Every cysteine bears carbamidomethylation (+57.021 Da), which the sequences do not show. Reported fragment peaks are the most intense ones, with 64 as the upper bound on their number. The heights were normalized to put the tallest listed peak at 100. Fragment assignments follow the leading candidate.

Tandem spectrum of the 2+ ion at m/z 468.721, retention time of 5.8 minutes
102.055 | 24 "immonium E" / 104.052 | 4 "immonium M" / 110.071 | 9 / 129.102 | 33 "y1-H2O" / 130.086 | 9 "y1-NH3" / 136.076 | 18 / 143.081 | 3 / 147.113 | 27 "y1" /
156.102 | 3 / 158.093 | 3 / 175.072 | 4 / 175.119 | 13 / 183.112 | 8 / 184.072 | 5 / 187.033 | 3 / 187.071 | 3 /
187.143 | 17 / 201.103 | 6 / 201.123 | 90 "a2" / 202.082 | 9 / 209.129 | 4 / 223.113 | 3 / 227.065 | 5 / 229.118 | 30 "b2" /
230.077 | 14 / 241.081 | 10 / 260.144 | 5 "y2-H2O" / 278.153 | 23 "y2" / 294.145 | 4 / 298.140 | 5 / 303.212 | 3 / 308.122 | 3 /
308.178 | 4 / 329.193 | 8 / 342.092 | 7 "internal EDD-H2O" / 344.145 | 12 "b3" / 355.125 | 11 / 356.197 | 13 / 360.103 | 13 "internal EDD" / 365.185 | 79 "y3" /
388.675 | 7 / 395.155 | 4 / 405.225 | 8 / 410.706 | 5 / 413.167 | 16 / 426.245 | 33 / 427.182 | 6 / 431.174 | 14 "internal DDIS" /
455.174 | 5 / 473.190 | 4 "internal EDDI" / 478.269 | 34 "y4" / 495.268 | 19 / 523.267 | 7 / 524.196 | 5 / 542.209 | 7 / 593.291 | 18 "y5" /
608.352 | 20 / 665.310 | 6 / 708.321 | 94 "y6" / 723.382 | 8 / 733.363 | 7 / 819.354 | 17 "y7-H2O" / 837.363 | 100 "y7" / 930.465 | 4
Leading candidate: VEDDISMK (firm)
Mods: none
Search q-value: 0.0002
Measured neutral mass: 935.427 Da

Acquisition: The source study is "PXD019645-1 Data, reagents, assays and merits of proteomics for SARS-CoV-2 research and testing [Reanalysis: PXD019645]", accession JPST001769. The peptides come from proteins digested with trypsin. Spectra from Orbitrap Fusion Lumos.